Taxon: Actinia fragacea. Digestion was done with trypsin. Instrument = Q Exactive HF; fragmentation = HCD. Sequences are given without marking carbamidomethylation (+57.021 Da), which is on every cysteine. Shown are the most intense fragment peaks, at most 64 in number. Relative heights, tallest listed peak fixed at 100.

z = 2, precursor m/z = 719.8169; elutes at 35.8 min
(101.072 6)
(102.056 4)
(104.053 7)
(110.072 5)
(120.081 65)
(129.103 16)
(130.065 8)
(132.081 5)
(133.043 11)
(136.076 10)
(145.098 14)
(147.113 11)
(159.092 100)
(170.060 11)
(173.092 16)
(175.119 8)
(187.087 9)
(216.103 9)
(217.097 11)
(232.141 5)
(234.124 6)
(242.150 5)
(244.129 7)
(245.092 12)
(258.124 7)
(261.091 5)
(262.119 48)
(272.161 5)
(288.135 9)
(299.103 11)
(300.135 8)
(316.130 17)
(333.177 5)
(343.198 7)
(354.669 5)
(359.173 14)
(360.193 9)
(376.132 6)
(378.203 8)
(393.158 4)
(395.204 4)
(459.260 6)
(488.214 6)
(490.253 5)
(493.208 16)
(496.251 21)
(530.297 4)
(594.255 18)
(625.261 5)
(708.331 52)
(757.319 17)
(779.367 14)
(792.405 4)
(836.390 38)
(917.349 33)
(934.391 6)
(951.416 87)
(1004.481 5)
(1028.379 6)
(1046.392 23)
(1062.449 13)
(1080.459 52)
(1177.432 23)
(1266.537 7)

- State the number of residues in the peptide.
  The peptide has 13 residues.

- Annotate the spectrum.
  175.12 -> y1+ | 232.14 -> y2+ | 496.25 -> y4+ | 708.33 -> y6+ | 354.67 -> y6++ | 779.37 -> y7+ | 836.39 -> y8+ | 951.42 -> y9+ | 1080.46 -> y10+ | 1266.54 -> y11+ | 173.09 -> b2+ | 359.17 -> b3+ | 488.21 -> b4+ | 594.26 -> y5-NH3+ | 934.39 -> y9-NH3+ | 1062.45 -> y10-H2O+ | 625.26 -> y11-NH3++ | 145.10 -> a2+ | 258.12 -> int AW | 288.14 -> int WE-CO | 316.13 -> int WE | 102.06 -> imm. E | 136.08 -> imm. Y | 159.09 -> imm. W

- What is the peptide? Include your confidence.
  TAWEN[Deamidated]GAPDYTGR 0.99

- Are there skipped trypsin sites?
  No, none.

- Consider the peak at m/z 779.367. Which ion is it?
  That's y7+ at m/z 779.367, in other words the last 7 residues (APDYTGR), charge 1+.